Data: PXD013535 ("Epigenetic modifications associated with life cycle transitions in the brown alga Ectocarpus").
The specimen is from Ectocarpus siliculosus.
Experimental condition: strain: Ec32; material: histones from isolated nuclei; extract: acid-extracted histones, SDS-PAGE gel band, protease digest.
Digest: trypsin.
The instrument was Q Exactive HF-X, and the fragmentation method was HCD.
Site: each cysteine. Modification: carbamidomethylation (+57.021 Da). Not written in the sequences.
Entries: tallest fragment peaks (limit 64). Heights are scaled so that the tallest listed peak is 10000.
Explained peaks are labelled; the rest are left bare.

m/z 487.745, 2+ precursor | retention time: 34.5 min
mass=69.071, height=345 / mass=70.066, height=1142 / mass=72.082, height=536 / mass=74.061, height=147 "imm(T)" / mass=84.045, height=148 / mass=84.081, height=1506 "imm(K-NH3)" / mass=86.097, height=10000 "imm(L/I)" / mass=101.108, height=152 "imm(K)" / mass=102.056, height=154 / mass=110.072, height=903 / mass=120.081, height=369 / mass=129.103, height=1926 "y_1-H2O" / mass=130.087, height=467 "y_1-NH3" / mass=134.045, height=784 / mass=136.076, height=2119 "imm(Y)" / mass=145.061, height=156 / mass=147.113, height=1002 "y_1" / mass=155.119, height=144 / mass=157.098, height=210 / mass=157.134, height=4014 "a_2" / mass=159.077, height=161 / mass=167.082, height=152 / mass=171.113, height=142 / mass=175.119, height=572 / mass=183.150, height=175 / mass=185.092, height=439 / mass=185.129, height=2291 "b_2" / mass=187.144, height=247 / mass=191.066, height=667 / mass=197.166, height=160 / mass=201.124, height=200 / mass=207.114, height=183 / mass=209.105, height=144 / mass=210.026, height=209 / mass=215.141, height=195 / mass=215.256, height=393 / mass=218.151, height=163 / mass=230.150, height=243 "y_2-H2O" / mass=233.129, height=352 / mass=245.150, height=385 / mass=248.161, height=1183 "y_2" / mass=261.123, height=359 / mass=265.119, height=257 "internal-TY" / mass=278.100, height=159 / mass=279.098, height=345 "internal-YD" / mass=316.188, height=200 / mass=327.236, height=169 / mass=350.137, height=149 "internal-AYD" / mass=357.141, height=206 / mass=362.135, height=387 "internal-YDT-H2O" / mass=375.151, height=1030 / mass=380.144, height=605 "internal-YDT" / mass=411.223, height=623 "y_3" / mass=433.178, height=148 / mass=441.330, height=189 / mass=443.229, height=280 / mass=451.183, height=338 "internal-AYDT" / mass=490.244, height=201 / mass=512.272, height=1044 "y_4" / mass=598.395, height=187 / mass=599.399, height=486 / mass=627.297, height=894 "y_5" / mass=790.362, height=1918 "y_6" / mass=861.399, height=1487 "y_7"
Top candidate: IAYDTYTK
Assignment confidence: 99%
Modified residues: none
Formula: C45H67N9O15
Monoisotopic mass: 973.4757 Da
Bonds covered: 7 of 7
Source protein: Mercuric reductase A (Esi_0098_0083, D7G9I3)
Residues whose order the peaks leave open: none